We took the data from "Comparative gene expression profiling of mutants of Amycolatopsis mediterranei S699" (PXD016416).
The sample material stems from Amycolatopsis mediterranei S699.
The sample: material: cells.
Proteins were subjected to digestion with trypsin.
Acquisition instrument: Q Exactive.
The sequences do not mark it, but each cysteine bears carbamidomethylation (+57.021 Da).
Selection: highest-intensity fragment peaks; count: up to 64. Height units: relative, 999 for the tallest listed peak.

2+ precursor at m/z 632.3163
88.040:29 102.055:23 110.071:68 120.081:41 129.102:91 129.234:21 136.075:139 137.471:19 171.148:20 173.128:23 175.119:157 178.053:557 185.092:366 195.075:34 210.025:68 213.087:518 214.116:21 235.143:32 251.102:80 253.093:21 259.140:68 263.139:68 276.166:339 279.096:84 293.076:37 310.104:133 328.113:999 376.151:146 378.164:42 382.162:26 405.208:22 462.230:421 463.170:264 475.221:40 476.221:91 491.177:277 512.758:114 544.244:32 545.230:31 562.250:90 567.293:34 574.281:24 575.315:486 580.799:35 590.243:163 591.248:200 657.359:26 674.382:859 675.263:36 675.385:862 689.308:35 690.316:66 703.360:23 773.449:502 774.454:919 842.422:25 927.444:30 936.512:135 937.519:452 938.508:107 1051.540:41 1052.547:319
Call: DPDYVVLGETR, 99%
Modified residues: none
Elemental formula: C55H86N14O20
Error: +3.0 ppm
Matched intensity: 58%
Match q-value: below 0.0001
From protein: NagD protein (RAM_43675, A0A9R0P6E5)
Location: 113-123
Taxon: Amycolatopsis mediterranei
Observed mass: 1262.618 Da
Ion assignments: {"175.119": "y1", "276.166": "y2", "405.208": "y3", "462.230": "y4", "575.315": "y5", "674.382": "y6", "773.449": "y7", "936.512": "y8", "1051.540": "y9", "213.087": "b2", "328.113": "b3", "491.177": "b4", "590.243": "b5", "689.308": "b6", "259.140": "y2-NH3", "657.359": "y6-NH3", "195.075": "b2-H2O", "310.104": "b3-H2O", "88.040": "a1", "185.092": "a2", "562.250": "a5", "235.143": "int. YV-CO", "251.102": "int. DY-CO", "263.139": "int. YV", "279.096": "int. DY", "376.151": "int. PDY", "378.164": "int. DYV", "475.221": "int. PDYV", "102.055": "Imm-E", "136.075": "Imm-Y"}